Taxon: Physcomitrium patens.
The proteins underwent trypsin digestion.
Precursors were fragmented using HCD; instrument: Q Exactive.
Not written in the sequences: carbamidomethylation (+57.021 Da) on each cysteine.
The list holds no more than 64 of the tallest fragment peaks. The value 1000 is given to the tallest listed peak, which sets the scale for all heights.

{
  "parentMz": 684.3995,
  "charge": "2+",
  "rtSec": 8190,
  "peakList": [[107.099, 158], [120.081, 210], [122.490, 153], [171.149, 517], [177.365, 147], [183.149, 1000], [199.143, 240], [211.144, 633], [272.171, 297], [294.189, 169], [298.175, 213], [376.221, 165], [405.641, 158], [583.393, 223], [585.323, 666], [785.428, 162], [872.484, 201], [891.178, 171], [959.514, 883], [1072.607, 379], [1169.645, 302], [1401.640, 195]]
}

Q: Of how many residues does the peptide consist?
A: The peptide has 13 residues.

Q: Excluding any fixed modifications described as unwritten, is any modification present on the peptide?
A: No modification to report.

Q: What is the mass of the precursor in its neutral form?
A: Result 1366.784 Da; calc: (m/z − 1.00728) × 2.

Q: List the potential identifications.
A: VVPLSSSDLVVPR
P(correct): 0.99
Next best: none in contention

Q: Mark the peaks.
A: 171.15: a2, 183.15: int PL-CO, 199.14: b2, 211.14: int PL, 272.17: y2, 298.18: int PLS, 583.39: y5, 585.32: y11²⁺, 872.48: y8, 959.51: y9, 1072.61: y10, 1169.65: y11

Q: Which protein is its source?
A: BAHD family acyltransferase, clade V (LOC112275357, A0A2K1IM80), residues 23 to 35.

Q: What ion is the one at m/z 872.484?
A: The ion at m/z 872.484 is y8, corresponding to the last 8 residues (SSDLVVPR), charge 1+.

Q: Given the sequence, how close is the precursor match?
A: Since the calculated m/z is 684.3983, the error works out to +1.8 ppm.

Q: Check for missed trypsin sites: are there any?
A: Zero missed sites.